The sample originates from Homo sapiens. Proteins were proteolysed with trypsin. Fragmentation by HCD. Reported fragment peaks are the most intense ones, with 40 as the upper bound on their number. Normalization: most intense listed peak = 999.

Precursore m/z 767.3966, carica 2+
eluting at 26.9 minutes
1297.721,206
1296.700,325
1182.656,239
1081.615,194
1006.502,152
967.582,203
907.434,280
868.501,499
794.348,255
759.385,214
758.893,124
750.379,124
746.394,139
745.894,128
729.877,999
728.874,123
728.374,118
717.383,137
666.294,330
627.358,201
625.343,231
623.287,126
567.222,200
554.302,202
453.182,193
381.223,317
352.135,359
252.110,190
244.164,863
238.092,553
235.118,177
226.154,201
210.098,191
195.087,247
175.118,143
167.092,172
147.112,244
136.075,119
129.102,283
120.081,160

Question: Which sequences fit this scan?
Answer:
1) (carb)-GHNTNVGAIVFHPK (99%)

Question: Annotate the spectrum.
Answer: 120.081 [imm. F]; 129.102 [y1-H2O]; 147.112 [y1]; 210.098 [a2]; 226.154 [y2-H2O]; 235.118 [internal-HP]; 238.092 [b2]; 244.164 [y2]; 252.110 [internal-HN]; 352.135 [b3]; 381.223 [y3]; 453.182 [b4]; 567.222 [b5]; 627.358 [y5]; 666.294 [b6]; 717.383 [y13++]; 794.348 [b8]; 868.501 [y8]; 907.434 [b9]; 1006.502 [b10]; 1081.615 [y10]; 1182.656 [y11]; 1296.700 [y12]

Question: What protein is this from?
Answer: U4/U6 small nuclear ribonucleoprotein Prp4 (PRPF4, O43172), residues 271 to 284.

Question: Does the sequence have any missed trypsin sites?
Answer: The peptide contains none.

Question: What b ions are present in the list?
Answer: b2, b3, b4, b5, b6, b8, b9 and b10.